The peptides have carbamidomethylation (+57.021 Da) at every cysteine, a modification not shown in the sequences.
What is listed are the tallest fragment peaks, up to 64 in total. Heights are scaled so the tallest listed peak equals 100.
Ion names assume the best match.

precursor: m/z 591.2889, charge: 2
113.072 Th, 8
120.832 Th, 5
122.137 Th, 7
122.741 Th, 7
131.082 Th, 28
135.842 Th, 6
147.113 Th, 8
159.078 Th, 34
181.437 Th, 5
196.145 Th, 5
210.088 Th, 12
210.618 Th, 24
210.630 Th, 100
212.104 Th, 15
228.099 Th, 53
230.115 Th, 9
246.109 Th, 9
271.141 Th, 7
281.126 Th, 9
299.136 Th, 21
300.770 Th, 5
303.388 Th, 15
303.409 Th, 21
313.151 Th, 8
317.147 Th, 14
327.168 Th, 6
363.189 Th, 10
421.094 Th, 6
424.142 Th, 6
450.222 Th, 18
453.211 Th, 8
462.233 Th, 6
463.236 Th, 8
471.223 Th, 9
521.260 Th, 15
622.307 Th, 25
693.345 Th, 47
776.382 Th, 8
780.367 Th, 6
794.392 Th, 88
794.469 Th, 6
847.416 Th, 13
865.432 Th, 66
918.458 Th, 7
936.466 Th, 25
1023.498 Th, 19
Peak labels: a(2) 131.082; y(1) 147.113; b(2) 159.078; int. SAA-H2O 212.104; b(3)-H2O 228.099; int. SAA 230.115; b(3) 246.109; b(4)-H2O 299.136; b(4) 317.147; y(3) 363.189; y(4) 450.222; b(6)-H2O 471.223; y(5) 521.260; y(6) 622.307; y(7) 693.345; y(8)-H2O 776.382; y(8) 794.392; y(9)-H2O 847.416; y(9) 865.432; y(10)-H2O 918.458; y(10) 936.466; y(11) 1023.498
Potential peptides:
- ASSAATATASSEK (prob. 0.99)
Elemental formula: C46H80N14O22
Precursor error: +5.1 ppm
Backbone bonds with an ion: 10 of 12
Residues whose order the peaks leave open: A1-S2, S11-E12

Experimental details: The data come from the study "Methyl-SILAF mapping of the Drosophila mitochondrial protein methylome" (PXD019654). Sample origin: Drosophila melanogaster. Proteolysis was carried out with trypsin. For these spectra the fragmentation method was HCD.